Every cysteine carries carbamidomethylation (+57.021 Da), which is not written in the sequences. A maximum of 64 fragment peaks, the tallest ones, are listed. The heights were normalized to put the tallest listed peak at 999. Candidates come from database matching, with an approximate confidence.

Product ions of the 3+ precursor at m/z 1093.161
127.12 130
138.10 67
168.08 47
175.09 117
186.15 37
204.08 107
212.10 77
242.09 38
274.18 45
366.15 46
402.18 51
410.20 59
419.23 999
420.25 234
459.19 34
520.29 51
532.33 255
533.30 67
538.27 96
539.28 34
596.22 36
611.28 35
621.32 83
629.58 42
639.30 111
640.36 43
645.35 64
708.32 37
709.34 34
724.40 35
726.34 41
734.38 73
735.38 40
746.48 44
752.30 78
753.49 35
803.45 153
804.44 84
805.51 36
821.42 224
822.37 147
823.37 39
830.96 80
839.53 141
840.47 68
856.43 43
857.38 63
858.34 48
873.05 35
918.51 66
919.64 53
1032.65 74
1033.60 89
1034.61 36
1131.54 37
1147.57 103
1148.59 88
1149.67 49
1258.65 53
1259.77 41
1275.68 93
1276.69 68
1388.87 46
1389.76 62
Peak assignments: no assignments
Rank 1: no peptide assigned

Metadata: The sample analysed here came from Homo sapiens. The data come from Orbitrap Fusion Lumos. The fragment scans are low resolution (about ±0.5 m/z).